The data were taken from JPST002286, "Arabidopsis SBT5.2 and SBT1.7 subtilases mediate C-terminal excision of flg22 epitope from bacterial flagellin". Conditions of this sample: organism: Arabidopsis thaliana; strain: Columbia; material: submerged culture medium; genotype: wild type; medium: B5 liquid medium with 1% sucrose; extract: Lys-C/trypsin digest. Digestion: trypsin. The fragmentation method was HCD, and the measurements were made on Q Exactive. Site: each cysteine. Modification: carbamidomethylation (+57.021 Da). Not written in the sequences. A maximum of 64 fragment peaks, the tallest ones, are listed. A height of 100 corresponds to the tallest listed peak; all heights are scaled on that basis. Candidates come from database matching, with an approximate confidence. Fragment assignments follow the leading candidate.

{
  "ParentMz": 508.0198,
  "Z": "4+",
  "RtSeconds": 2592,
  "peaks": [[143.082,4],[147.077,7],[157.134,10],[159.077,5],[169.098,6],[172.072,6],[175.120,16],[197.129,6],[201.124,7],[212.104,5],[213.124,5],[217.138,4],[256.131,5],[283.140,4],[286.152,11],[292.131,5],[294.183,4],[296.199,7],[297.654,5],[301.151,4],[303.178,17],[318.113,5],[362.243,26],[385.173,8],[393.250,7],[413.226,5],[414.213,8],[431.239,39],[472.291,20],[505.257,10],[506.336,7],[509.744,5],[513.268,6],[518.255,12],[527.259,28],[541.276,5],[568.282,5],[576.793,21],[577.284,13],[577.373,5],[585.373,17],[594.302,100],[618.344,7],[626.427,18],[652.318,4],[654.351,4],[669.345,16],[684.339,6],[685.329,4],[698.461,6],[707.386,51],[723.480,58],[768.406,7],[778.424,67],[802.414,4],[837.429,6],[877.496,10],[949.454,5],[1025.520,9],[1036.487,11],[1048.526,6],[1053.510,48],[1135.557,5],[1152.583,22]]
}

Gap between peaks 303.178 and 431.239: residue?
The observed gap, 128.061, agrees with the residue mass of glutamine (Q), 128.059.

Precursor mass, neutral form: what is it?
2028.050 Da, which is the difference m/z − 1.00728 multiplied by 4.

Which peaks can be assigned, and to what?
175.120,y1 +R
303.178,y2 +Q
431.239,y3 +Q
594.302,y4 +Y
297.654,y4(2+)
707.386,y5 +L
778.424,y6 +A
877.496,y7 +V
172.072,b2 +NG
669.345,b6
837.429,b8 +PA
1053.510,b10 +SE
527.259,b10(2+)
1152.583,b11 +V
576.793,b11(2+)
286.152,y2-NH3
413.226,y3-H2O
414.213,y3-NH3
652.318,b6-NH3
1036.487,b10-NH3
518.255,b10-H2O(2+)
1135.557,b11-NH3
568.282,b11-NH3(2+)
1025.520,a10
159.077,internal-AS
169.098,internal-PA
256.131,internal-PAS
292.131,internal-YQ
385.173,internal-PASE

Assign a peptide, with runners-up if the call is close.
1) NGNNLRPASEVVALYQQR 99%